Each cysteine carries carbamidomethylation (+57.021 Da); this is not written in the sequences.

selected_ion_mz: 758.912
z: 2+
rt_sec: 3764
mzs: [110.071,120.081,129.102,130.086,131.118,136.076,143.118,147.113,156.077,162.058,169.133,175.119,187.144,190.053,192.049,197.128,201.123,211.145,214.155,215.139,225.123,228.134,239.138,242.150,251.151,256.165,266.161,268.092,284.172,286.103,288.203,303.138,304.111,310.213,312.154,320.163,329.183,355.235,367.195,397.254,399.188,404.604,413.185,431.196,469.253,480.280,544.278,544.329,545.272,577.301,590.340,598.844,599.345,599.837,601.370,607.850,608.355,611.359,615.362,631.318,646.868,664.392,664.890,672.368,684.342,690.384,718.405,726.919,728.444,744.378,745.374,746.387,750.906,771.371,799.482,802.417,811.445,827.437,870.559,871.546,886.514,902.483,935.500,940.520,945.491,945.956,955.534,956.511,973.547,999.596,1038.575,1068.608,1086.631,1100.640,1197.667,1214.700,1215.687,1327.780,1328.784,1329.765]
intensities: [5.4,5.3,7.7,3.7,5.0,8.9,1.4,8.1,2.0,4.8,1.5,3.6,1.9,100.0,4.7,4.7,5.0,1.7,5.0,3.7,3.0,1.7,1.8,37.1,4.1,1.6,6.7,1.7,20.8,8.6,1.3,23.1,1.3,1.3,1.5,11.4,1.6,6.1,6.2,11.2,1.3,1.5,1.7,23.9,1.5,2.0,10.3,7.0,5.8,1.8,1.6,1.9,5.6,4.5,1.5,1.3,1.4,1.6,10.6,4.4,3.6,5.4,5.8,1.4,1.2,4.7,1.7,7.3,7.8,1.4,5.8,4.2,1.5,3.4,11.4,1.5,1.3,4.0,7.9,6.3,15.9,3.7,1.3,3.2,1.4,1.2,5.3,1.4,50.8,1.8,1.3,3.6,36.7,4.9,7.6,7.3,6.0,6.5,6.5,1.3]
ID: [Acetyl]-M[Oxidation]LQLSSALAFLHK - very strong, 99%
Formula: C69H113N17O19S | Bond coverage: 12 of 12 | Source protein: Serine/threonine-protein kinase PDIK1L (PDIK1L, Q8N165) | Protein positions: 145-157 | Taxon: Homo sapiens
Peak labels:
imm H: 110.071
imm F: 120.081
y1-18: 129.102
y1-17: 130.086
y1: 147.113
a1: 162.058
b1: 190.053
int. LS: 201.123
int. LQ-28: 214.155
b2-64: 239.138
int. LQ: 242.150
int. LH: 251.151
int. ALA: 256.165
y2-18: 266.161
y2: 284.172
b2: 303.138
int. QLS: 329.183
int. LQL: 355.235
b3-64: 367.195
y3: 397.254
b3-18: 413.185
b3: 431.196
int. AFLH: 469.253
b4-64: 480.280
b4: 544.278
y4: 544.329
y11-18(2+): 598.844
y11(2+): 607.850
y11(2+) 13C: 608.355
y5: 615.362
b5: 631.318
y12(2+): 664.392
y12(2+) 13C: 664.890
prec-64(2+): 726.919
y6: 728.444
b7-18: 771.371
y7: 799.482
y8: 886.514
y9-18: 955.534
y9-17: 956.511
y9: 973.547
y10: 1086.631
y11-17: 1197.667
y11: 1214.700
y12: 1327.780
y12 13C: 1328.784

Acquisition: Source organism: Homo sapiens. The fragments were produced by HCD.